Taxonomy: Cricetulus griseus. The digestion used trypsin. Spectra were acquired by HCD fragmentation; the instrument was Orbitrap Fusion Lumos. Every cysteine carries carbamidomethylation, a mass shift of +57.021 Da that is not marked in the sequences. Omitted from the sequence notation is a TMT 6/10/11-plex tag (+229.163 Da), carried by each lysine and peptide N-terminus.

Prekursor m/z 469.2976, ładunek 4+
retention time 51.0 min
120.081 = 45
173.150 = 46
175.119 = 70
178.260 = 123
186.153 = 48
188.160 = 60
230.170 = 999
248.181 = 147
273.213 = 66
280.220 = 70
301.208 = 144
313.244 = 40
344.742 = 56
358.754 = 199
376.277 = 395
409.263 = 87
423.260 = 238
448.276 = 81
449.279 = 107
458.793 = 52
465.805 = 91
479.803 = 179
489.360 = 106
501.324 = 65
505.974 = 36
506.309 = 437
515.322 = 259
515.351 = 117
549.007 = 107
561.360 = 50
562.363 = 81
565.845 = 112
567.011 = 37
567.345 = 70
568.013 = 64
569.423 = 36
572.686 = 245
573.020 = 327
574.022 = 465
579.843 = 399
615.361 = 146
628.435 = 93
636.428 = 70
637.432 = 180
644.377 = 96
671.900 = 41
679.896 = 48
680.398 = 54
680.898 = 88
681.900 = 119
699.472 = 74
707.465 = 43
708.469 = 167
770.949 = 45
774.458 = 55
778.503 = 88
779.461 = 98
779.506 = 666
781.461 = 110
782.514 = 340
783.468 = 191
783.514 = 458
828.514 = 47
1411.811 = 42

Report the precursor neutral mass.
The m/z less the proton mass (1.00728), all multiplied by 4, is 1873.161 Da.

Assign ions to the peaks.
y1 +K (376.277) | y4²⁺ +ALR (358.754) | y6²⁺ +AE (458.793) | y9²⁺ +EEL (644.377) | b3²⁺ +KEE (423.260) | b4²⁺ +L (479.803) | b5²⁺ +A (515.322) | b6²⁺ +E (579.843) | b7²⁺ +A (615.361) | b8²⁺ +L (671.900) | y2-NH3 (515.351) | y3-NH3 (628.435) | y4-NH3 (699.472) | y5-NH3 (828.514) | whole tag (230.170)

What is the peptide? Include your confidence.
- KEELAEALRK | 99%

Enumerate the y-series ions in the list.
y1, y4, y6 and y9.

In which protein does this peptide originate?
DNA replication licensing factor MCM4 (H671_4g12056, A0A061I3T5), residues 826 to 835 (shared; other genes: 1).